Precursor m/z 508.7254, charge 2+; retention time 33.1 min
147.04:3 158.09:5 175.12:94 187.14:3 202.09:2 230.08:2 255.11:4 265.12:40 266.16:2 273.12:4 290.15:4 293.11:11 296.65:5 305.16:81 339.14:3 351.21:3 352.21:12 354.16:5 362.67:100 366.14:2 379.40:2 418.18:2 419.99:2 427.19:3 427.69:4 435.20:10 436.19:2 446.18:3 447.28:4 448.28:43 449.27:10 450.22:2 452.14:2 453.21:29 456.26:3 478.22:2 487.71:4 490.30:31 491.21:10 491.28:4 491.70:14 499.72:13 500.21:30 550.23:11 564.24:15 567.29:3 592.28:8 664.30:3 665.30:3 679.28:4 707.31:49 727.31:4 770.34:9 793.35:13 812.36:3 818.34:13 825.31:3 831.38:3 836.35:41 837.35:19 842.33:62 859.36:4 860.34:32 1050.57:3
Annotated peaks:
175.12,y1 +R
290.15,y2 +D
453.21,y3 +Y
305.16,y4(2+) +R
362.67,y5(2+) +D
427.19,y6(2+) +E
293.11,b2 +YE
564.24,b4 +DR
727.31,b5 +Y
842.33,b6 +D
158.09,y1-NH3
273.12,y2-NH3
435.20,y3-H2O
436.19,y3-NH3
592.28,y4-NH3
296.65,y4-NH3(2+)
707.31,y5-NH3
354.16,y5-NH3(2+)
836.35,y6-NH3
825.31,b6-NH3
265.12,a2
499.72,parent-H2O(2+)
500.21,parent-NH3(2+)
550.23,int DRYD
Putative peptide: YEDRYDR, confident, 99%
Precursor error: +0.3 ppm
Explained intensity: 68%
Bonds covered: 6 of 6
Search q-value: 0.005
Organism: Rattus norvegicus
Precursor neutral mass: 1015.436 Da
Residues the ladder does not order: none

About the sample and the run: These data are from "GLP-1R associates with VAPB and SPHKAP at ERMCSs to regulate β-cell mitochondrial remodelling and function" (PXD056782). The sample analysed here came from Rattus norvegicus. Anti-FLAG bead pull-down of SNAP/FLAG-hGLP-1R from INS-1 832/3 lysates; on-bead trypsin digestion in 1 M urea, C18 desalting; nano-LC on 75 cm C18 column, 90 min gradient; Q Exactive positive-mode DDA top-12 HCD. The peptides result from digestion with trypsin. Acquisition details: instrument Q Exactive, fragmentation HCD.